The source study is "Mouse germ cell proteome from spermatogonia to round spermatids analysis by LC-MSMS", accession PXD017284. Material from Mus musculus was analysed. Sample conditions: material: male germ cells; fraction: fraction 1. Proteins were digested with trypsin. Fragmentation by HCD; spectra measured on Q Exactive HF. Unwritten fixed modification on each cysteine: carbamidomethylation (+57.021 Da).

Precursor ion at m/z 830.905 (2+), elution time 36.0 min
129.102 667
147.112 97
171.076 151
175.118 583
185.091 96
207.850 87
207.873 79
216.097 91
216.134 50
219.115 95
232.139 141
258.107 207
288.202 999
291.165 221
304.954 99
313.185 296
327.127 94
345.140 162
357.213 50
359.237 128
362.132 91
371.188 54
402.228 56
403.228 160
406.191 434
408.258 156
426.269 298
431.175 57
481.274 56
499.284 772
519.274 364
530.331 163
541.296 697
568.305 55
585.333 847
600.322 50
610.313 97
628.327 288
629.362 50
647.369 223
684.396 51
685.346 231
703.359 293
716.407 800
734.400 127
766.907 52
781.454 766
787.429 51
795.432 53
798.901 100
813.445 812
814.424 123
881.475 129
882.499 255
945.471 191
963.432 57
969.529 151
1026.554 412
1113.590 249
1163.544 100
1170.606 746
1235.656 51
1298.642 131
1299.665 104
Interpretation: SSTSQGSGSTPVPEALR
P(correct): 99%
Not ruled out: n/a
Elemental formula: C67H113N21O28
Calculated mass: 1659.8064 Da
Matched intensity: 36%
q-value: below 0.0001
From protein: EZH inhibitory protein (Ezhip, B1B0V2)
Protein positions: 195-211
Taxon: Mus musculus
Precursor neutral mass: 1659.795 Da
Order not shown by the fragments: S1-Q5, P13-E14
Fragment assignments:
175.118  y1
288.202  y2
359.237  y3
585.333  y5
684.396  y6
781.454  y7
882.499  y8
969.529  y9
1026.554  y10
1113.590  y11
1170.606  y12
568.305  y5-NH3
258.107  b3-H2O
345.140  b4-H2O